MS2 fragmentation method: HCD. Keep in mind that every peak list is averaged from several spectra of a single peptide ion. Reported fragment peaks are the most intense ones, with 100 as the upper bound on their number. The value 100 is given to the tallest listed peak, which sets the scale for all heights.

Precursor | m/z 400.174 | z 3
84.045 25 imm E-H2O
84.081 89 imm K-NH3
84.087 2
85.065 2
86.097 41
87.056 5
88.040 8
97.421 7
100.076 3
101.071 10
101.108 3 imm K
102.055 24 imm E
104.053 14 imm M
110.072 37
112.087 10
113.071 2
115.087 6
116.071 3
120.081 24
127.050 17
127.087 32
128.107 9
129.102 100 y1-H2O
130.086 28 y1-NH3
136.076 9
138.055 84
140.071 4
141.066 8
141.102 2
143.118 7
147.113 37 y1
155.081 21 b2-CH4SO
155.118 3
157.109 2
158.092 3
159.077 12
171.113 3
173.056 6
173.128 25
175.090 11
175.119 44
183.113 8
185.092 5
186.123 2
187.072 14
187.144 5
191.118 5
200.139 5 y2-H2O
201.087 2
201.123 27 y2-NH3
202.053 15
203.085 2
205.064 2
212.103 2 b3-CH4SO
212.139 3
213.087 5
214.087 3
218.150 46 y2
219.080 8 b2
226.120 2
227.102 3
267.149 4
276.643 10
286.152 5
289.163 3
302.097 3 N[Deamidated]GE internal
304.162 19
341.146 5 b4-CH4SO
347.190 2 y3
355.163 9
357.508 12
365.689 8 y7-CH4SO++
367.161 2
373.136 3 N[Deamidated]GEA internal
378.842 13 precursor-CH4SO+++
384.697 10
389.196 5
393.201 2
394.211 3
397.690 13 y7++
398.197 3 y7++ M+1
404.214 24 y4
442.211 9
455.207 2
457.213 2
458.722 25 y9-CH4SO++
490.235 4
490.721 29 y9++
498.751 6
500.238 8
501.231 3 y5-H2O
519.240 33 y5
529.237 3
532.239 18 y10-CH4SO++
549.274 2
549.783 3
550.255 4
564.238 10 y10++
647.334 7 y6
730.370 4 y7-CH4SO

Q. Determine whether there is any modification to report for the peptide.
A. Yes. Modification(s): oxidation on M2, oxidation on M5 and deamidation on N7.

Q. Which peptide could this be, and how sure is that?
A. AM[Oxidation]GEM[Oxidation]KN[Deamidated]GEAK (confidence 99%)